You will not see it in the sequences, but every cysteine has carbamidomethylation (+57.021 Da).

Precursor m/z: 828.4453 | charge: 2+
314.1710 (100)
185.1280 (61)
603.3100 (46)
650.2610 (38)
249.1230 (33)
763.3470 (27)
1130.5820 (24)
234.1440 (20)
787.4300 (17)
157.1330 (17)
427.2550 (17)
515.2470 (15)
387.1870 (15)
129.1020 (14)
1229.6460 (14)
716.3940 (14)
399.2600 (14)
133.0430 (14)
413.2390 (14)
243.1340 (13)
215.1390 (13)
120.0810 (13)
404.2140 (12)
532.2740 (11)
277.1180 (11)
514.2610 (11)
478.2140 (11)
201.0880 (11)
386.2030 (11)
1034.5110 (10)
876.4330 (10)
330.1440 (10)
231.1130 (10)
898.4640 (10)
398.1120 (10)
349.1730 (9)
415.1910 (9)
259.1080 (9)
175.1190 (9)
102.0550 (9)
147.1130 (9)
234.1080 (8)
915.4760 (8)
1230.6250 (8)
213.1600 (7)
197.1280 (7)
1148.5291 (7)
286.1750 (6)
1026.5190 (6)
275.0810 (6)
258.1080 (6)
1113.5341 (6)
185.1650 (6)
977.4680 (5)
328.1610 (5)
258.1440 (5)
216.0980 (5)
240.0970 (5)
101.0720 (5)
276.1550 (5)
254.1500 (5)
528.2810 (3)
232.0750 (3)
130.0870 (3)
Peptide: LAEIVSQQAIAQQEK (0.90)
Modifications: none | Elemental formula: C71H122N20O25 | Precursor error: -7.8 ppm | Share of listed intensity explained: 65% | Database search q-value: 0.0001 | Protein's organism: Neurospora crassa | Order not shown by the fragments: L1-A2, S6-Q8
Labelled peaks:
mz,ion
101.0720,immonium Q
102.0550,immonium E
129.1020,y1-H2O
130.0870,y1-NH3
147.1130,y1
157.1330,a2
185.1280,b2
185.1650,internal IV-CO
201.0880,internal AE
213.1600,internal IV
215.1390,internal EI-CO
216.0980,internal SQ
240.0970,internal QE-H2O
243.1340,internal EI
258.1080,internal QE
258.1440,y2-H2O
276.1550,y2
286.1750,a3
314.1710,b3
328.1610,internal QQA
386.2030,y3-H2O
387.1870,y3-NH3
399.2600,a4
404.2140,y3
413.2390,internal AEIV
415.1910,internal SQQA
427.2550,b4
514.2610,y4-H2O
515.2470,y4-NH3
532.2740,y4
603.3100,y5
716.3940,y6
787.4300,y7
898.4640,y8-NH3
1026.5190,y9-NH3
1130.5820,y10
1229.6460,y11

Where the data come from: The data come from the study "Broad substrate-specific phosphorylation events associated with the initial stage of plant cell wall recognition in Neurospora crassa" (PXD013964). The sample originates from Neurospora crassa. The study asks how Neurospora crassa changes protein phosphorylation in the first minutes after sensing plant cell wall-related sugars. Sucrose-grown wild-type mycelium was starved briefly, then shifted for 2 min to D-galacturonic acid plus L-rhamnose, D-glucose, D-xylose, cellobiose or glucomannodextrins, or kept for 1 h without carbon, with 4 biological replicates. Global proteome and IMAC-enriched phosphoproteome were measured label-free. Conditions of this sample: strain: FGSC 2489; genotype: wild type; medium: Vogel's salts, pre-grown on 2% sucrose; treatment: glucomannodextrins; dose: 2 mM; time: 2 minute. Proteins were proteolysed with trypsin. MS/MS acquired on Q Exactive.